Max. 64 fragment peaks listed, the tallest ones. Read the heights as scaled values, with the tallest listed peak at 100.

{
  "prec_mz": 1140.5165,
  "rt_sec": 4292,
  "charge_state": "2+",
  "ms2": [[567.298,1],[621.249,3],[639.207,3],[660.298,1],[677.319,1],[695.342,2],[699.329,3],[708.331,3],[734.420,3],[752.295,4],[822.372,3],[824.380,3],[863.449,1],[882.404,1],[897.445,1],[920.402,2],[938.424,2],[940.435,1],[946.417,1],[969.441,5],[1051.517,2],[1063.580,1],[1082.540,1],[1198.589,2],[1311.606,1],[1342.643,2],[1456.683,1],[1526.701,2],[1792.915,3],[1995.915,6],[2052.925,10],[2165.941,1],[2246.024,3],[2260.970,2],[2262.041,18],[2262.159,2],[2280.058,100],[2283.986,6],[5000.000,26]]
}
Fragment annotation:
y6: 708.331
y7 +N: 822.372
y8 +F: 969.441
y9 +L: 1082.540
y11 +PY: 1342.643
y12 +N: 1456.683
y17: 1995.915
y18 +G: 2052.925
b7: 695.342
b8 +E: 824.380
b9 +N: 938.424
b12 +PYL: 1311.606
b7-H2O: 677.319
b9-H2O: 920.402
precursor: 2280.058
ID: LNGPPSEENPYLFNGDFVDR
Confidence: 90%
Close rivals: n/a
Mods: none | Molecular formula: C102H146N26O34 | Calculated monoisotopic mass: 2279.0495 Da | Error: -13.6 ppm | Backbone bonds with an ion: 9 of 19 | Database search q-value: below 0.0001 | Measured neutral mass: 2279.018 Da

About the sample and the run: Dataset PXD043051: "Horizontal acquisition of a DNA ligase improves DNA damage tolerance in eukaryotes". Source species: Adineta vaga. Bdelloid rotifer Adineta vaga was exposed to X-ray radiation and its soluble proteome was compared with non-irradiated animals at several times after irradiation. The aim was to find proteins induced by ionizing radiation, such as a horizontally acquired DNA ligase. Sample details: material: whole animal soluble protein extract. Digestion: trypsin. Mass spectrometer used: timsTOF Pro.